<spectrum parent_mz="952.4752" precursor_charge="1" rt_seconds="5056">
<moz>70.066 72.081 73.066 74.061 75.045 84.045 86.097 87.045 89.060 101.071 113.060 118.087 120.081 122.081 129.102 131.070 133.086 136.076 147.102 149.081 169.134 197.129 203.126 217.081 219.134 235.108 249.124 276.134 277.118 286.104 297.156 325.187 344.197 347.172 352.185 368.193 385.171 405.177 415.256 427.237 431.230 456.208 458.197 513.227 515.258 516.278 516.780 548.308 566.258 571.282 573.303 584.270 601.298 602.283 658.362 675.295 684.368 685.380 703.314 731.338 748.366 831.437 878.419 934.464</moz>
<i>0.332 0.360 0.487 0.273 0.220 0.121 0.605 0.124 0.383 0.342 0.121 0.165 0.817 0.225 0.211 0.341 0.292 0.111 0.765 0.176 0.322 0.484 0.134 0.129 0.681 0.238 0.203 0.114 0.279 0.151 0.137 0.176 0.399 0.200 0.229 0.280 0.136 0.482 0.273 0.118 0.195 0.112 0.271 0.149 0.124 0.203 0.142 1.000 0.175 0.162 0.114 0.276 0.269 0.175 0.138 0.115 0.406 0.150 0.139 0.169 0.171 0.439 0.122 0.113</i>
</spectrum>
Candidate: FEQPVFSV (almost certain)
Modified residues: none
Molecular formula: C46H65N9O13
Calculated monoisotopic mass: 951.4702 Da
Error: -2.4 ppm
Intensity explained: 37%
Bond coverage: 5 of 7
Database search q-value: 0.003
Protein: Dual specificity protein kinase TTK (TTK, P33981)
Residues: 425-432
Organism: Homo sapiens
Residues whose order the peaks leave open: F1-E2, P4-V5
Annotated peaks:
| m/z | ion |
|---|---|
| 70.066 | P immonium |
| 72.081 | V immonium |
| 84.045 | E-H2O immonium |
| 101.071 | Q immonium |
| 118.087 | y1 |
| 120.081 | F immonium |
| 249.124 | a2 |
| 277.118 | b2 |
| 325.187 | int(QPV) |
| 344.197 | int(PVF) |
| 352.185 | y3 |
| 405.177 | b3 |
| 431.230 | int(PVFS) |
| 548.308 | y5 |
| 573.303 | a5 |
| 584.270 | b5-NH3 |
| 601.298 | b5 |
| 658.362 | y6-H2O |
| 731.338 | b6-NH3 |
| 748.366 | b6 |
| 934.464 | prec-H2O |

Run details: Sample origin: Homo sapiens. Conditions of this sample: strain: HMy2.C1R transfected with HLA-B*40:02; material: B lymphoblastoid cells; extract: HLA class I-bound peptides (W6/32 immunoaffinity, acid elution). These peptides were analyzed without prior protease digestion. Fragmentation: HCD; instrument: Q Exactive.